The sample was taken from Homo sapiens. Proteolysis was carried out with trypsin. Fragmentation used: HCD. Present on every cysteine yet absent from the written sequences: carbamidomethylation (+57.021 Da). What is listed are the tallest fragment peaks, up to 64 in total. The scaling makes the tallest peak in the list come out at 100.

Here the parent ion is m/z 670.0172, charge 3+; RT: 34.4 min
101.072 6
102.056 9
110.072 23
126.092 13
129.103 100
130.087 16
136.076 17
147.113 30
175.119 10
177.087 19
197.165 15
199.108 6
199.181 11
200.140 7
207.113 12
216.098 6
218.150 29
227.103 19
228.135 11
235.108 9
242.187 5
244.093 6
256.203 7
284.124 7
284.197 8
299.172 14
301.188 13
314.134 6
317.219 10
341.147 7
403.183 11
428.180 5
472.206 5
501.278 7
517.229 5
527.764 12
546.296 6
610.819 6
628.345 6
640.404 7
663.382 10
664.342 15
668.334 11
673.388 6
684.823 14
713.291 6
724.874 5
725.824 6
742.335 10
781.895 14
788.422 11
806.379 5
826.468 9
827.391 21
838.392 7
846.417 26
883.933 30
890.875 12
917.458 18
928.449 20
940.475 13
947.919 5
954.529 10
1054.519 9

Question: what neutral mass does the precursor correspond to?
The calculation (m/z − 1.00728) × 3 returns 2007.030 Da.

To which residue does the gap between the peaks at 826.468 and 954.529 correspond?
Here the gap is 128.061, a match for glutamine (Q) with its residue mass of 128.059.

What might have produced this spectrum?
KIIK(ac)DGEQHEDLNEVAK
Probability: 0.90
Could also be: (ac)-KIIKDGEQHEDLNEVAK - 0.10

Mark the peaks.
147.113: y(1), 218.150: y(2), 317.219: y(3), 673.388: y(6), 788.422: y(7), 917.458: y(8), 1054.519: y(9), 527.764: y(9)^2, 684.823: y(12)^2, 742.335: y(13)^2, 827.391: y(14)^2, 883.933: y(15)^2, 940.475: y(16)^2, 242.187: b(2), 640.404: b(5), 826.468: b(7), 954.529: b(8), 546.296: b(9)^2, 610.819: b(10)^2, 668.334: b(11)^2, 724.874: b(12)^2, 781.895: b(13)^2, 846.417: b(14)^2, 129.103: y(1)-H2O, 130.087: y(1)-NH3, 200.140: y(2)-H2O, 664.342: parent-NH3^3, 216.098: internal NE-CO, 228.135: internal LN, 244.093: internal NE, 256.203: internal IK(ac)-CO, 284.197: internal IK(ac), 472.206: internal K(ac)DGE, 101.072: Q immonium, 102.056: E immonium, 110.072: H immonium, 126.092: K(ac)-NH3 immonium

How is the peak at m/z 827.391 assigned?
m/z 827.391 is due to y(14)^2, that is, the last 14 residues (KDGEQHEDLNEVAK), charge 2+.

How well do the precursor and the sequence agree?
Error +1.2 ppm vs. calculated m/z 670.0164.

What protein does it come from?
Apoptosis-inducing factor 1, mitochondrial (AIFM1, O95831), residues 590 to 606.

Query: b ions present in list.
b2, b5, b7, b8, b9, b10, b11, b12, b13 and b14.